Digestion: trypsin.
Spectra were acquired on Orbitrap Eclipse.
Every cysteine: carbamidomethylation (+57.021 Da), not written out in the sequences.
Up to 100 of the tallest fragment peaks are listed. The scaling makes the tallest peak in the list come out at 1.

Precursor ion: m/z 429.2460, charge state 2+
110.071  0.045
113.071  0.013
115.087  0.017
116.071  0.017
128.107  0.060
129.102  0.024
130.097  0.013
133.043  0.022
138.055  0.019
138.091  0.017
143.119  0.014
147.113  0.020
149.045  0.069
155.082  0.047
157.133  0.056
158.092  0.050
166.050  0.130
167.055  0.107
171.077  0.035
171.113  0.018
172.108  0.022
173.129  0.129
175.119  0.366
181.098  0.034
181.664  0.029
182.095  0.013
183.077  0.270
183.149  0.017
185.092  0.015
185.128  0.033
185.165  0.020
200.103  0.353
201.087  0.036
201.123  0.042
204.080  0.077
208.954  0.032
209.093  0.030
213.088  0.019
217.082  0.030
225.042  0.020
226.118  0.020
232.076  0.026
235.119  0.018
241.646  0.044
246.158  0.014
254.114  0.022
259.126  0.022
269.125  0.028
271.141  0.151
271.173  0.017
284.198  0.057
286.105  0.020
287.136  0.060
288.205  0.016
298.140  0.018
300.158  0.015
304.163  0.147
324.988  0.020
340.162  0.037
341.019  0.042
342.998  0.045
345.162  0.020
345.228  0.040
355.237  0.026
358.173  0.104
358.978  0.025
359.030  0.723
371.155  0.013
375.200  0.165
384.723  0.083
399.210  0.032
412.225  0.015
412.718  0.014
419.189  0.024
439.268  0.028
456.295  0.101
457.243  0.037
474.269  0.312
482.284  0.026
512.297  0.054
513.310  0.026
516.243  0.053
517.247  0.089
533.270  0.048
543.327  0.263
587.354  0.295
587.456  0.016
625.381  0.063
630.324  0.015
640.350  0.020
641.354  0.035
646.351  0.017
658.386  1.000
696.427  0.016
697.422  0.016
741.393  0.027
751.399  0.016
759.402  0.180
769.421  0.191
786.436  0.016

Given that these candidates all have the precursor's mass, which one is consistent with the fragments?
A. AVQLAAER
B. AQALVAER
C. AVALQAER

Answer: B

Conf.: 99%
Assigned peaks: VA-CO internal = 143.12, AL-CO internal = 157.13, y1-NH3 = 158.09, VA internal = 171.11, a2 = 172.11, y1 = 175.12, b2-H2O = 182.10, b2-NH3 = 183.08, AL internal = 185.13, b2 = 200.10, AE internal = 201.09, b3-NH3 = 254.11, b3 = 271.14, ALV internal = 284.20, y2-NH3 = 287.14, VAE internal = 300.16, y2 = 304.16, ALVA internal = 355.24, y3-NH3 = 358.17, y3 = 375.20, y7-H2O 2+ = 384.72, y4-NH3 = 457.24, y4 = 474.27, y5 = 587.35, y6 = 658.39, y7-NH3 = 769.42